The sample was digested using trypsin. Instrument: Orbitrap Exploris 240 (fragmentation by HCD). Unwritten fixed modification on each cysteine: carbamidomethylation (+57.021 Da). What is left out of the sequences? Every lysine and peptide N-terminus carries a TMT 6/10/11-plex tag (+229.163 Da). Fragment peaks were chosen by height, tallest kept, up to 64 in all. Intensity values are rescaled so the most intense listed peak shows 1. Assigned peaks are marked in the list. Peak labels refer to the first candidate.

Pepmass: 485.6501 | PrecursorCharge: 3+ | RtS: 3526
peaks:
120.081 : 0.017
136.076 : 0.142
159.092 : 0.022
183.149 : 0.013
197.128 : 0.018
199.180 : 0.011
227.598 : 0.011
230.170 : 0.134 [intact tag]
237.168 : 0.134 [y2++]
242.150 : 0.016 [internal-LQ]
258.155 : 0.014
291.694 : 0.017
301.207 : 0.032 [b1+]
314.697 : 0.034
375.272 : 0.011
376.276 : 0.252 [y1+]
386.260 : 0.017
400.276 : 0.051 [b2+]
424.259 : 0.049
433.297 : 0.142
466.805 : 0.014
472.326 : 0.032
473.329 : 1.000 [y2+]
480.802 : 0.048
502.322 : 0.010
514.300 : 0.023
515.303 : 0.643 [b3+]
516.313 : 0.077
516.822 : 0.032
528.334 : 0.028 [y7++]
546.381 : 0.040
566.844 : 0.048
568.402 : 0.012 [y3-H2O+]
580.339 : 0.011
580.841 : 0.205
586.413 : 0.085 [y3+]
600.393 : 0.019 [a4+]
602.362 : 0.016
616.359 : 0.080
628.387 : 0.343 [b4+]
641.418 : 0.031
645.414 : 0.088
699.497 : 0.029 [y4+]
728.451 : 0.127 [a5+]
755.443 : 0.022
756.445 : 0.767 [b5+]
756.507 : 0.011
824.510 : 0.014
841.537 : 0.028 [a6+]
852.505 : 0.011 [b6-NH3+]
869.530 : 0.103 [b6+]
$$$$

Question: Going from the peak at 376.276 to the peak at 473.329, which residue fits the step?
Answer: The gap comes to 97.053. The residue that fits is proline (P), residue mass 97.053.

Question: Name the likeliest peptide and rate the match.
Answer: AVDLQILPK - 99%

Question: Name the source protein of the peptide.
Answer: Large ribosomal subunit protein eL6 (Rpl6, P47911), residues 260 to 268.

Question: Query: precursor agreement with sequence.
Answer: The mass error is +0.7 ppm, as the calculated m/z is 485.6497.

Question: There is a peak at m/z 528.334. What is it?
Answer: m/z 528.334, ion y7++, the last 7 residues (DLQILPK), charge 2+.

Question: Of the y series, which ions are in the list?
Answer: y1, y2, y3, y4 and y7.